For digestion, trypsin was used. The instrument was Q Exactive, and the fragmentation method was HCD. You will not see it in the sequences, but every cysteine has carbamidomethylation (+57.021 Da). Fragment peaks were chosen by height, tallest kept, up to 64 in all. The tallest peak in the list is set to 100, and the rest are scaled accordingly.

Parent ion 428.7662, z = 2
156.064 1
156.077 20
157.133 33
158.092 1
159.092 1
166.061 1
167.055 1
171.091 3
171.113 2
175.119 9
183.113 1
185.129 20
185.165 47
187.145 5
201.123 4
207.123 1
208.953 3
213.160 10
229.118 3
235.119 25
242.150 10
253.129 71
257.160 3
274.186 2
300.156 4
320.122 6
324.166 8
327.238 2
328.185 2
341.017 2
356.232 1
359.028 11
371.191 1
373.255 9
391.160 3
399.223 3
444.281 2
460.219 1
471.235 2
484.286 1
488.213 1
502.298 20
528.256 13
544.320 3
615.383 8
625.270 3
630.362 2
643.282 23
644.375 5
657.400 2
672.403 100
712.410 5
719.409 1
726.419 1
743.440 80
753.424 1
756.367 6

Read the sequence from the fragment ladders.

Precursor m/z 428.7662, charge 2+, neutral mass 855.518 Da.

We read the y series from the C-terminus, starting from water plus a proton (19.018):
y1 175.119: +156.101 = R
y2 274.186: +99.067 = V
y3 373.255: +99.069 = V
y4 502.298: +129.043 = E
y5 615.383: +113.085 = L/I
y6 672.403: +57.020 = G
y7 743.440: +71.037 = A
From the last y ion to the whole peptide (MH+): 113.09 = L/I

b ladder, starting at 1.007 for a proton, read from the N-terminus:
b2 185.129: +184.122 = a gap, perhaps A + L/I
b3 242.150: +57.021 = G

The matching peptide is IAGLEVVR; 855.518 Da is its calculated mass. Caveat: nothing in these steps tells L from I.

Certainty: high, 99%
Identified fragments:
| m/z | ion |
|---|---|
| 157.133 | a2 |
| 158.092 | y1-NH3 |
| 171.113 | internal-GL |
| 175.119 | y1 |
| 185.129 | b2 |
| 201.123 | internal-EV-CO |
| 229.118 | internal-EV |
| 242.150 | b3 |
| 257.160 | y2-NH3 |
| 274.186 | y2 |
| 300.156 | internal-GLE |
| 328.185 | internal-EVV |
| 356.232 | y3-NH3 |
| 371.191 | internal-AGLE |
| 373.255 | y3 |
| 399.223 | internal-GLEV |
| 484.286 | y4-H2O |
| 502.298 | y4 |
| 615.383 | y5 |
| 672.403 | y6 |
| 726.419 | y7-NH3 |
| 743.440 | y7 |